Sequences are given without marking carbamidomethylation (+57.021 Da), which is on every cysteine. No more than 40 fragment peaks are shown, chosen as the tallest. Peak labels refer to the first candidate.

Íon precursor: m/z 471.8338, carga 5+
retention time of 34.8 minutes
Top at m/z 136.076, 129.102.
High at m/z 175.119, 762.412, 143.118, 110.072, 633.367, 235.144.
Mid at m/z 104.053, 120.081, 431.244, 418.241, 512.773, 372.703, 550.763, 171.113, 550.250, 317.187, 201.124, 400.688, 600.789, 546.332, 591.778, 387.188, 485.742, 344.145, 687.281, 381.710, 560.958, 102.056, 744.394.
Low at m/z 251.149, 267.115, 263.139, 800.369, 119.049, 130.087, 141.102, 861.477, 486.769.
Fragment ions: 136.076: Y immonium; 175.119: y1; 762.412: y6; 143.118: a2; 110.072: H immonium; 633.367: y5; 235.144: int(YV-CO); 104.053: M immonium; 431.244: y7 2+; 418.241: y3; 512.773: y8 2+; 372.703: y6-H2O 2+; 171.113: b2; 317.187: y5 2+; 600.789: b10 2+; 546.332: y4; 591.778: b10-H2O 2+; 485.742: b8 2+; 381.710: y6 2+; 102.056: E immonium; 744.394: y6-H2O; 251.149: int(IH); 263.139: int(YV); 861.477: y7
Possible sequences: {"AVIHYRDDETMYVESKKDR": "secure"}
PTMs: none
Observed mass: 2354.133 Da
Residues whose order the peaks leave open: A1-V2, I3-D8, E9-T10, K17-D18

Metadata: Biological source: Homo sapiens. Recorded for this sample: material: peripheral blood mononuclear cells; treatment: inflammatory stimulation; extract: cytoplasmic protein fraction; method: Q Exactive, shotgun LC-MS/MS. Proteins were digested with trypsin. Peptide fragmentation: HCD.